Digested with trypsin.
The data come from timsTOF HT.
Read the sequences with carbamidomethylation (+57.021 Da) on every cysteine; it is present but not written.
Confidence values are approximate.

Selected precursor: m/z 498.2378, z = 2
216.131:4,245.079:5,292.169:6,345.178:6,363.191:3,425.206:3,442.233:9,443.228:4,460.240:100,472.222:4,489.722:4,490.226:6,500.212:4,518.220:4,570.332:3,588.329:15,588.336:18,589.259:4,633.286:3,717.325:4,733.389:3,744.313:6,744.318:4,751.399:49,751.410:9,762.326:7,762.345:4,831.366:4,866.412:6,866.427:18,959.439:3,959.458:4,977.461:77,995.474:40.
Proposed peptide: EDYKPESK 99%
PTMs: none | Chemical formula: C43H66N10O17 | Calculated mass: 994.4607 Da | Intensity explained: 65% | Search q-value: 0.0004 | Observed mass: 994.461 Da
Fragment assignments:
216.131:4 (y2-H2O),245.079:5 (b2),292.169:6 (?),345.178:6 (y3-H2O),363.191:3 (y3),425.206:3 (y7-NH3²⁺),442.233:9 (y4-H2O),443.228:4 (?),460.240:100 (y4),472.222:4 (?),489.722:4 (parent-NH3²⁺),490.226:6 (?),500.212:4 (?),518.220:4 (b4-H2O),570.332:3 (y5-H2O),588.329:15 (?),588.336:18 (y5),589.259:4 (?),633.286:3 (b5),717.325:4 (?),733.389:3 (y6-H2O),744.313:6 (?),744.318:4 (b6-H2O),751.399:49 (y6),751.410:9 (?),762.326:7 (b6),762.345:4 (?),831.366:4 (b7-H2O),866.412:6 (?),866.427:18 (y7),959.439:3 (?),959.458:4 (?),977.461:77 (?),995.474:40 (parent).